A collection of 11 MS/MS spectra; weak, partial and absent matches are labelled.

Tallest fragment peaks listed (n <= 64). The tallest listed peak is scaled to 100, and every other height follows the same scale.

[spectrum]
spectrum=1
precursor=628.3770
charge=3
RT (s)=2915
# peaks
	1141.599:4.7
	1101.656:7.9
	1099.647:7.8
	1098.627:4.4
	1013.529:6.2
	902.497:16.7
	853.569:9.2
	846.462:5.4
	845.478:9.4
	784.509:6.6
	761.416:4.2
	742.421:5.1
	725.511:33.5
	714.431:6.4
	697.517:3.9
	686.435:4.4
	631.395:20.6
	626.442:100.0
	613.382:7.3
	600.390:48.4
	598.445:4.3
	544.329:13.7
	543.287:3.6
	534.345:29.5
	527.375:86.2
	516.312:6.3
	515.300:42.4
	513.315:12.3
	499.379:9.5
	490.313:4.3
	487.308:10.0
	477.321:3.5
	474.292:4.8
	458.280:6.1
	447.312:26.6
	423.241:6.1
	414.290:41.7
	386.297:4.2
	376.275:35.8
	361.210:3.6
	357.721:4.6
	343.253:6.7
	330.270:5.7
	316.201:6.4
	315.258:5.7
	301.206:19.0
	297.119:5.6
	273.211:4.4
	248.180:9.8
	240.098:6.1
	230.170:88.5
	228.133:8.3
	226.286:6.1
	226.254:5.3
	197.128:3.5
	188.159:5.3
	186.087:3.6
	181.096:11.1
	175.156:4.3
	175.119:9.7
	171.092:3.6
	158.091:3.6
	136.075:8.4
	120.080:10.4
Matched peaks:
376.28	y1 +K(+229.16)
447.31	y2 +A
534.35	y3 +S
631.40	y4 +P
316.20	y4++
714.43	y5 +T(-18.01)
357.72	y5++
845.48	y6 +M
423.24	y6++
902.50	y7 +G
301.21	b1 +(+229.16)-A
414.29	b2 +L
527.38	b3 +I
626.44	b4 +V
725.51	b5 +V
853.57	b6 +Q
613.38	y4-H2O
1013.53	y8-NH3
273.21	a1
386.30	a2
499.38	a3
598.45	a4
697.52	a5
158.09	int(QG-CO)
181.10	int(T(-18.01)P)
186.09	int(QG)
228.13	int(VQ)
230.17	whole tag
Proposed peptides:
* (+229.16)-ALIVVQQGMT(-18.01)PSAK(+229.16) (prob. 90%)
Elemental formula: C79[13C]8H149N19[15N]2O22S | Calculated mass: 1882.1116 Da | Source protein: DNA-directed RNA polymerases I, II, and III subunit RPABC1 (POLR2E, P19388) | Order not fixed by the main ion series: none

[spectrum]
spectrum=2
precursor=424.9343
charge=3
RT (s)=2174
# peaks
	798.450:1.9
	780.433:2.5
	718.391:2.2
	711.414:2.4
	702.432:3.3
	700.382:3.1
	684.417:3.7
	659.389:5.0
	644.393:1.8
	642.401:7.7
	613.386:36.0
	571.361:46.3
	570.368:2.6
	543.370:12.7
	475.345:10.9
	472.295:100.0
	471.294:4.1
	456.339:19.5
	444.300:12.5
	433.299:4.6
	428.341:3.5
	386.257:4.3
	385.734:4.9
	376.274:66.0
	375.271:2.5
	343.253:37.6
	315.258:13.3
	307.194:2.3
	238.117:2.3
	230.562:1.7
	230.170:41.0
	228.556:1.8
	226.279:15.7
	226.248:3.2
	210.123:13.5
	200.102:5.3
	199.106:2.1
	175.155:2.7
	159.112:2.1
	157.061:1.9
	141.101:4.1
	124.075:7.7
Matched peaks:
376.27	y1 +K(+229.16)
475.35	y2 +V
702.43	y5 +AS(-18.01)S
343.25	b1 +(+229.16)-I
472.30	b2 +E
571.36	b3 +V
642.40	b4 +A
711.41	b5 +S(-18.01)
798.45	b6 +S
613.39	y4-H2O
307.19	y4-H2O++
684.42	y5-H2O
780.43	b6-H2O
315.26	a1
444.30	a2
543.37	a3
157.06	int(S(-18.01)S)
230.17	whole tag
Proposed peptides:
* (+229.16)-IEVAS(-18.01)SVK(+229.16) (prob. 45%)
* (+229.16)-IEVASS(-18.01)VK(+229.16) (prob. 40%)
Too few site-determining ions to place the modification firmly.
Source protein: Sarcoplasmic/endoplasmic reticulum calcium ATPase 2 (ATP2A2, P16615)

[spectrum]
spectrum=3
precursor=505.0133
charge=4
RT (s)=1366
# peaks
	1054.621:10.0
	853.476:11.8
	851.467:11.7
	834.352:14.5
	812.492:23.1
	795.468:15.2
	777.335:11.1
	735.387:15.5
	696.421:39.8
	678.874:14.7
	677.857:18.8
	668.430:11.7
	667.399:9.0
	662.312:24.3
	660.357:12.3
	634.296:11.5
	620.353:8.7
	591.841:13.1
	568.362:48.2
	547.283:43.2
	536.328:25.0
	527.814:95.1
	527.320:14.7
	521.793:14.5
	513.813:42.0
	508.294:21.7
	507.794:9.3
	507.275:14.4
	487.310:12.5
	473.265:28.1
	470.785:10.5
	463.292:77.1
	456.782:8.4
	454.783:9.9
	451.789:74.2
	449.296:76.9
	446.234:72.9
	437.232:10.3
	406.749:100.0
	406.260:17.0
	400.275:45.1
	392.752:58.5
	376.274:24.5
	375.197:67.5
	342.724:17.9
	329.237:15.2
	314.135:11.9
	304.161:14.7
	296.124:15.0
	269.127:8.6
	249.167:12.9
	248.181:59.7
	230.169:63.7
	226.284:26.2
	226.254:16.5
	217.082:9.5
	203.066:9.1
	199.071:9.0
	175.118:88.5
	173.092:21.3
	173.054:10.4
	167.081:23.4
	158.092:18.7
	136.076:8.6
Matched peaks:
175.12	y1 +R
304.16	y2 +E
375.20	y3 +A
446.23	y4 +A
547.28	y5 +T
662.31	y6 +D
777.34	y7 +D
834.35	y8 +G
342.72	b4++
812.49	b5 +Q
406.75	b5++
463.29	b6++ +L
1054.62	b7 +E
527.81	b7++
591.84	b8++ +Q
620.35	b9++ +G
677.86	b10++ +D
735.39	b11++ +D
158.09	y1-NH3
667.40	b4-NH3
795.47	b5-NH3
454.78	b6-NH3++
173.05	int(GD)
173.09	int(TA)
199.07	int(DT-H2O)
217.08	int(DT)
230.17	whole tag
Proposed peptides:
* (+229.16)-RLQGQLEQGDDTAAER isolated at M+1 (prob. 99%)
Elemental formula: C79[13C]4H139N26[15N]O31 | Calculated mass: 2015.0235 Da | Source protein: ATP-binding cassette sub-family F member 1 (ABCF1, Q8NE71) | Order not fixed by the main ion series: R1-G4

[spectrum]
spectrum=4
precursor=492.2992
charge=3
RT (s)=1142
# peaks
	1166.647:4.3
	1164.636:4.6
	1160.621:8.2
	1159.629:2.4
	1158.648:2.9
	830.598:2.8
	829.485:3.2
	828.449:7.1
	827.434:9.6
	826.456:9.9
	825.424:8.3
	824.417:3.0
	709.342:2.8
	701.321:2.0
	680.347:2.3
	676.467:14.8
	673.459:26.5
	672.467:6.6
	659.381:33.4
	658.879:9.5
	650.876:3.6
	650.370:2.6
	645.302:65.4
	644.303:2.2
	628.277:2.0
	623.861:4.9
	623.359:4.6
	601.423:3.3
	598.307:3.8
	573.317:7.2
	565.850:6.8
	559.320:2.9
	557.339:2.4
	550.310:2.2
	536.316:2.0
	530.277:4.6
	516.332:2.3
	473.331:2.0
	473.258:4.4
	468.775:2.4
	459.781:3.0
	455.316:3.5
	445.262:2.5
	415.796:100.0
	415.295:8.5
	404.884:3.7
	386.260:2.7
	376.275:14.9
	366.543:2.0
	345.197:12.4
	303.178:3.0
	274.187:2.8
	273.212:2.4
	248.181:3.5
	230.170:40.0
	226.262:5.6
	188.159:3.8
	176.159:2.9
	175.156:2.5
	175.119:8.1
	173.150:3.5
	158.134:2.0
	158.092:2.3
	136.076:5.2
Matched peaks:
376.28	y1 +K(+229.16)
415.80	y3++ +PK(+229.16)
565.85	y6++ +QGD
345.20	b1 +(+229.16)-N(+0.98)
473.26	b2 +Q
530.28	b3 +G
645.30	b4 +D
550.31	b6++ +PK(+229.16)
557.34	y6-NH3++
628.28	b4-NH3
445.26	a2
455.32	int(PK(+229.16))
230.17	whole tag
Proposed peptides:
* (+229.16)-N(+0.98)QGDPK(+229.16)K(+229.16) (prob. 95%)
Elemental formula: C56[13C]12H114N13[15N]3O19 | Calculated mass: 1473.8760 Da | Source protein: Nucleolin (NCL, P19338) | Order not fixed by the main ion series: P5-K6

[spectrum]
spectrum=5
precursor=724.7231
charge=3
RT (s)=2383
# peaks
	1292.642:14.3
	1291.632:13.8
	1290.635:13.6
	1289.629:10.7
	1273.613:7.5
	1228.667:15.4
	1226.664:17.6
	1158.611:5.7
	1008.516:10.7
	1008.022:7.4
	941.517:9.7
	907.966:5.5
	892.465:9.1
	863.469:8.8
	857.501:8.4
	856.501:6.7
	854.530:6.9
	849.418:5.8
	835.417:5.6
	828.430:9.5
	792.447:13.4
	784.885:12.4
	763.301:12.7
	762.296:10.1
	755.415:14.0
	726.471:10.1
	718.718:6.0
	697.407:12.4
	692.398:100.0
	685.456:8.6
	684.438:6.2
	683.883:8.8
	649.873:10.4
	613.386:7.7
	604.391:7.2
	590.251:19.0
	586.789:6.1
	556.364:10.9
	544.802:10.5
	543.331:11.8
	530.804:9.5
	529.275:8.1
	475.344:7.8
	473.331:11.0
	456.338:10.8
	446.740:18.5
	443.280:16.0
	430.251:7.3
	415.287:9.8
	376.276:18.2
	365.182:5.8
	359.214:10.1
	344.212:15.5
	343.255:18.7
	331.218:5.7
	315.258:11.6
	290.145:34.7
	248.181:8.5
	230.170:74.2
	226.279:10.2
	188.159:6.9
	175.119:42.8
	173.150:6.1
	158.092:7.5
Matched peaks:
376.28	y1 +K(+229.16)
475.34	y2 +V
604.39	y3 +E
863.47	y6 +GSD
529.28	y7++ +H(+57.02)
586.79	y8++ +D
359.21	b1 +(+229.16)-E
430.25	b2 +A
543.33	b3 +L
784.89	b13++
849.42	b14++ +E
331.22	a1
718.72	prec-H2O+++
230.17	whole tag
Proposed peptides:
* (+229.16)-EALLSSAVDH(+57.02)GSDEVK(+229.16) (prob. 40%)

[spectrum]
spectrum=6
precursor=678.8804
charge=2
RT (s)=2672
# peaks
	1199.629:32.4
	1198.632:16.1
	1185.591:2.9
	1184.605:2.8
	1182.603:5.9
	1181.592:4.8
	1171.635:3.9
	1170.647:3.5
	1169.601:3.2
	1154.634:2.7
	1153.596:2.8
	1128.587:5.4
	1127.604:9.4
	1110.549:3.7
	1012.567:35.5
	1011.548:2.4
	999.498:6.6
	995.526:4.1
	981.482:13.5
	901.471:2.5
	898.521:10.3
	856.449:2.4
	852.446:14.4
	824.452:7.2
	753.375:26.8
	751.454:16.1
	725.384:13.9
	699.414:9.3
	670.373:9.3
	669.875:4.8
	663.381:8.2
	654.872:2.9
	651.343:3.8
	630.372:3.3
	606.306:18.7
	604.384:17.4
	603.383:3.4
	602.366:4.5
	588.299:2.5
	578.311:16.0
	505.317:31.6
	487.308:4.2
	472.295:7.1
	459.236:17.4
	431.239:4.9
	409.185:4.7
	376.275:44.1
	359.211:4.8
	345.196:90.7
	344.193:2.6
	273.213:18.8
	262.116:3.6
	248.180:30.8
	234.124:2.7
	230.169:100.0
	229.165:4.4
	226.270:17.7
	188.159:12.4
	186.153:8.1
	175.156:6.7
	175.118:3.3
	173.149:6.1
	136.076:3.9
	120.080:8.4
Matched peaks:
376.28	y1 +K(+229.16)
505.32	y2 +E
604.38	y3 +V
751.45	y4 +F
898.52	y5 +F
1012.57	y6 +N
345.20	b1 +(+229.16)-N(+0.98)
459.24	b2 +N
606.31	b3 +F
753.38	b4 +F
852.45	b5 +V
981.48	b6 +E
487.31	y2-H2O
588.30	b3-H2O
431.24	a2
578.31	a3
725.38	a4
824.45	a5
669.88	prec-H2O++
670.37	prec-NH3++
234.12	int(NF-CO)
262.12	int(NF)
409.19	int(NFF)
120.08	F immonium
230.17	whole tag
Proposed peptides:
* (+229.16)-N(+0.98)NFFVEK(+229.16) (prob. 99%)
Elemental formula: C58[13C]8H99N11[15N]2O17 | Calculated mass: 1355.7491 Da | Source protein: Ubiquitin carboxyl-terminal hydrolase 39 (USP39, Q53GS9) | Order not fixed by the main ion series: none

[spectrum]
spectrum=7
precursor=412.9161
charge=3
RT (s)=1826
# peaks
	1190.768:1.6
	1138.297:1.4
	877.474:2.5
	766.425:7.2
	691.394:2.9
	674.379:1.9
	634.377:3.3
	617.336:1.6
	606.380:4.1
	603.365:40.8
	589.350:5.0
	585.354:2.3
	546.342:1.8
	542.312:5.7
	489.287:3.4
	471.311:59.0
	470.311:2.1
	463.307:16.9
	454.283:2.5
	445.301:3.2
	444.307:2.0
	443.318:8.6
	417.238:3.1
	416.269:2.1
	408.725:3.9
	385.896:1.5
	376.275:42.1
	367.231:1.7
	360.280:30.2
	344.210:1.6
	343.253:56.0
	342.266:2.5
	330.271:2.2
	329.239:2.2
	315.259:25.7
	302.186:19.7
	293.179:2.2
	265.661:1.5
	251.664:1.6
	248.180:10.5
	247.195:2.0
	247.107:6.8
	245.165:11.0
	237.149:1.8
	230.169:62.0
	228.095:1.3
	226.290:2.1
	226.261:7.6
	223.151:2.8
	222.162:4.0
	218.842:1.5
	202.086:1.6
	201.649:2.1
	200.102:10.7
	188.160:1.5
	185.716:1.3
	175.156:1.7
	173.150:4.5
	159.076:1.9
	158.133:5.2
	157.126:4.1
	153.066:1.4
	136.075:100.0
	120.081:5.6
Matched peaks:
376.28	y1 +K(+229.16)
463.31	y2 +S
546.34	y3 +T(-18.01)
603.37	y4 +G
302.19	y4++
766.43	y5 +Y
343.25	b1 +(+229.16)-I
471.31	b2 +Q
634.38	b3 +Y
691.39	b4 +G
223.15	y2-H2O++
585.35	y4-H2O
293.18	y4-H2O++
454.28	b2-NH3
315.26	a1
443.32	a2
606.38	a3
228.10	int(GT(-18.01)S)
136.08	Y immonium
230.17	whole tag
Proposed peptides:
* (+229.16)-IQYGT(-18.01)SK(+229.16) (prob. 90%)
Elemental formula: C51[13C]8H95N11[15N]2O15 | Calculated mass: 1235.7280 Da | Source protein: SWI/SNF-related matrix-associated actin-dependent regulator of chromatin subfamily A member 1 (SMARCA1, P28370) | Order not fixed by the main ion series: none

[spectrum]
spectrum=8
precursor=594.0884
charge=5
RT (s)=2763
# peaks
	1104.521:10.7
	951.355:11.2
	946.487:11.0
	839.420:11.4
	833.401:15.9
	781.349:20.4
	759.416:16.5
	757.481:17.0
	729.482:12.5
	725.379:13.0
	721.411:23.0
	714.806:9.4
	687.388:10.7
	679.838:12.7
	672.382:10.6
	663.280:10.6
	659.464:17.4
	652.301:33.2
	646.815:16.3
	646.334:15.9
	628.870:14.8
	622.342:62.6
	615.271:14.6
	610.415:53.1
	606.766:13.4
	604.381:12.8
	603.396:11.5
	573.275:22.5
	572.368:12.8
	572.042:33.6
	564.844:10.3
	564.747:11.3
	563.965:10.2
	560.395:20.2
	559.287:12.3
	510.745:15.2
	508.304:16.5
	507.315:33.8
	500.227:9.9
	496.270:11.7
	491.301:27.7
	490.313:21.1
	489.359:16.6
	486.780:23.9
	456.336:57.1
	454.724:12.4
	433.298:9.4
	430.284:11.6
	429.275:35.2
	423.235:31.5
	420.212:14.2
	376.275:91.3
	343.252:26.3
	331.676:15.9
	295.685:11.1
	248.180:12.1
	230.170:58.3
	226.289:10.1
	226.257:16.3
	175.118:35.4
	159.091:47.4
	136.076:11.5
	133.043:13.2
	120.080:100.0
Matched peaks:
376.28	y1 +K(+229.16)
507.32	y2 +M
622.34	y3 +D
721.41	y4 +V
725.38	b4
839.42	b5 +N
420.21	b5++
500.23	b6++ +C(+57.02)
564.75	b7++ +E
615.27	b8++ +T
606.77	b8-NH3++
133.04	C(cam) immonium
159.09	W immonium
230.17	whole tag
Proposed peptides:
* (+229.16)-HTQENC(+57.02)ETWGVN(+0.98)GETGTLVDMK(+229.16) isolated at M+1 (prob. 85%)
Elemental formula: C119[13C]8H199N31[15N]2O44S2 | Calculated mass: 2964.3999 Da | Source protein: T-complex protein 1 subunit gamma (CCT3, P49368) | Order not fixed by the main ion series: H1-E4, W9-L18

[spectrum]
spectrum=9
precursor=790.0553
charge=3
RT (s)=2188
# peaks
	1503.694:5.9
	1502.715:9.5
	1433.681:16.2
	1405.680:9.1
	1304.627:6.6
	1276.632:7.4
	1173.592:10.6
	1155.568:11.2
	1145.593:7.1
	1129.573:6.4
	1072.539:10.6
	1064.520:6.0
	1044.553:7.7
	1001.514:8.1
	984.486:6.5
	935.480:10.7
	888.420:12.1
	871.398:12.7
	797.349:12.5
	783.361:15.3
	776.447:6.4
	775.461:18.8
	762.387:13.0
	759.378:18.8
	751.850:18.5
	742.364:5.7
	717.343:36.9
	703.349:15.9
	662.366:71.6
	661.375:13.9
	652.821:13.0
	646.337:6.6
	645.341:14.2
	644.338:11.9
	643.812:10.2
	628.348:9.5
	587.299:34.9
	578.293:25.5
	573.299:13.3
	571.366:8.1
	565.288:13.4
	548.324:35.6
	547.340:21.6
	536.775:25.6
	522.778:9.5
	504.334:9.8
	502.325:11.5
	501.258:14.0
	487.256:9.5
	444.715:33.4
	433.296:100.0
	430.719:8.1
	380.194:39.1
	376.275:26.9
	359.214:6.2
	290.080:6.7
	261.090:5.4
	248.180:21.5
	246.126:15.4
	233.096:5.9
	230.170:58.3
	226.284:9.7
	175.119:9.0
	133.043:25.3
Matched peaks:
376.28	y1 +K(+229.16)
433.30	y2 +G
548.32	y3 +N(+0.98)
662.37	y4 +N
775.46	y5 +I
935.48	y6 +C(+57.02)
1064.52	y7 +E
359.21	b1 +(+229.16)-E
759.38	b4 +RED
380.19	b4++
888.42	b5 +E
444.72	b5++
1001.51	b6 +I
501.26	b6++
1072.54	b7 +A
536.78	b7++
1173.59	b8 +T
587.30	b8++
1304.63	b9 +M
652.82	b9++
1433.68	b10 +E
717.34	b10++
797.35	b11++ +C(+57.02)
645.34	y4-NH3
742.36	b4-NH3
871.40	b5-NH3
984.49	b6-NH3
1155.57	b8-H2O
578.29	b8-H2O++
643.81	b9-H2O++
1044.55	a7
1145.59	a8
1276.63	a9
1405.68	a10
233.10	int(TM)
261.09	int(ME)
290.08	int(EC(+57.02))
133.04	C(cam) immonium
230.17	whole tag
Proposed peptides:
* (+229.16)-EREDEIATMEC(+57.02)INN(+0.98)GK(+229.16) (prob. 95%)
Elemental formula: C91[13C]8H164N24[15N]2O36S2 | Calculated mass: 2367.1452 Da | Source protein: 4-trimethylaminobutyraldehyde dehydrogenase (ALDH9A1, P49189) | Order not fixed by the main ion series: R2-D4

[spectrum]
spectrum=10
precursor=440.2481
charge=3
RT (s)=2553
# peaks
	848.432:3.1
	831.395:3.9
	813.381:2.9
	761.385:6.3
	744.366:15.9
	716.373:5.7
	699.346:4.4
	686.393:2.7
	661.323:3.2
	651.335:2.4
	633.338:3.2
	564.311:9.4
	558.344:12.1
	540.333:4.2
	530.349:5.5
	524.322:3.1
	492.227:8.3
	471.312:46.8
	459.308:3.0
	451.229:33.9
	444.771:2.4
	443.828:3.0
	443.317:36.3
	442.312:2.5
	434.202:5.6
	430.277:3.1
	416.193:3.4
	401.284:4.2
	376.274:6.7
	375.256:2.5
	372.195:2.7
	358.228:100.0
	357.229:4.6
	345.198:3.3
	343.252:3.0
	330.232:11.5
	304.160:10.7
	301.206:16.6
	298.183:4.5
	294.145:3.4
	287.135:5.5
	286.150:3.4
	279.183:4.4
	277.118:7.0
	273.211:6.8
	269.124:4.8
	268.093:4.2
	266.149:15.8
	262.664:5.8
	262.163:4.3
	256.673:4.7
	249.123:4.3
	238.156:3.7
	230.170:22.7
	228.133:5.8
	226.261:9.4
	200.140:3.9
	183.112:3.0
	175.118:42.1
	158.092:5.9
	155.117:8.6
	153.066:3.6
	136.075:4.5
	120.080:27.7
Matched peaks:
175.12	y1 +R
304.16	y2 +E
451.23	y3 +F
564.31	y4 +L
633.34	y5 +S(-18.01)
761.39	y6 +Q
848.43	y7 +S
301.21	b1 +(+229.16)-A
358.23	b2 +G
471.31	b3 +L
558.34	b4 +S
686.39	b5 +Q
158.09	y1-NH3
286.15	y2-H2O
287.14	y2-NH3
434.20	y3-NH3
744.37	y6-NH3
372.20	y6-H2O++
831.40	y7-NH3
540.33	b4-H2O
273.21	a1
330.23	a2
443.32	a3
530.35	a4
155.12	int(S(-18.01)L-CO)
183.11	int(S(-18.01)L)
249.12	int(FE-CO)
277.12	int(FE)
120.08	F immonium
230.17	whole tag
Proposed peptides:
* (+229.16)-AGLSQS(-18.01)LFER (prob. 90%)
Elemental formula: C56[13C]4H96N15[15N]O17 | Calculated mass: 1317.7244 Da | Source protein: Regulator of nonsense transcripts 1 (UPF1, Q92900) | Order not fixed by the main ion series: none

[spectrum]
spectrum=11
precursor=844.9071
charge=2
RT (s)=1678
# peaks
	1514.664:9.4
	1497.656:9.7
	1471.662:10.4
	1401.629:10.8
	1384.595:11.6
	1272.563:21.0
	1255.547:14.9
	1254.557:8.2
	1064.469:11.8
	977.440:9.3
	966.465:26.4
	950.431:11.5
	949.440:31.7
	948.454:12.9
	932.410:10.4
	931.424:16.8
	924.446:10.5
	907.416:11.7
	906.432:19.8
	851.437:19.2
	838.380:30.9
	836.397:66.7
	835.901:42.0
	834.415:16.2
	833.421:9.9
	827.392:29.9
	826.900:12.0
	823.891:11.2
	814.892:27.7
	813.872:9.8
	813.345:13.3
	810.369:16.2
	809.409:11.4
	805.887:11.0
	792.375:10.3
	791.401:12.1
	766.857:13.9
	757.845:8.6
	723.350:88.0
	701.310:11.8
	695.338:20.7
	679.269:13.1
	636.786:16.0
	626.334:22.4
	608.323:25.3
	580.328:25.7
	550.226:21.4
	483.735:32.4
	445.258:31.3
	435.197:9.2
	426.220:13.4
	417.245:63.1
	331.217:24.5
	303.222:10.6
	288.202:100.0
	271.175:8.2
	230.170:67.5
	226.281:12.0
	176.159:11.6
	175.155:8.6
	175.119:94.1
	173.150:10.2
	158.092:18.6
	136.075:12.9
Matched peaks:
175.12	y1 +R
288.20	y2 +I
417.25	y3 +E
695.34	y5 +YD
851.44	y6 +R
426.22	y6++
966.47	y7 +D
483.74	y7++
331.22	b1 +(+229.16)-T
445.26	b2 +N
608.32	b3 +Y
723.35	b4 +N(+0.98)
838.38	b5 +D
1272.56	b8 +RYD
636.79	b8++
701.31	b9++ +E
757.85	b10++ +I
158.09	y1-NH3
271.18	y2-NH3
833.42	y6-H2O
834.42	y6-NH3
948.45	y7-H2O
949.44	y7-NH3
1064.47	y8-NH3
977.44	b6-NH3
1254.56	b8-H2O
1255.55	b8-NH3
1384.60	b9-NH3
1497.66	b10-NH3
303.22	a1
580.33	a3
835.90	prec-H2O++
836.40	prec-NH3++
435.20	int(DRY)
550.23	int(YN(+0.98)DR)
136.08	Y immonium
230.17	whole tag
Proposed peptides:
* (+229.16)-TNYN(+0.98)DRYDEIR (prob. 99%)
Elemental formula: C69[13C]4H110N19[15N]O26 | Calculated mass: 1687.8005 Da | Source protein: Large ribosomal subunit protein eL8 (RPL7A, P62424) | Order not fixed by the main ion series: Y7-D8

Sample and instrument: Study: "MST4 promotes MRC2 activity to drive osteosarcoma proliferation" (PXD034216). Sample species: Homo sapiens. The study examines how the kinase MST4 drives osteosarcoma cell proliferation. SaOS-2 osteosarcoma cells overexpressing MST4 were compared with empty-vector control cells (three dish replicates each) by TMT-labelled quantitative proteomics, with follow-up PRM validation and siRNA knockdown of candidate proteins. Sample conditions: strain: SaOS-2; material: osteosarcoma cells; tmt mix: MST4 overexpression and empty vector control, three replicates each. Enzymatic digestion was performed using trypsin. Instrument: Orbitrap Fusion; fragmentation: HCD.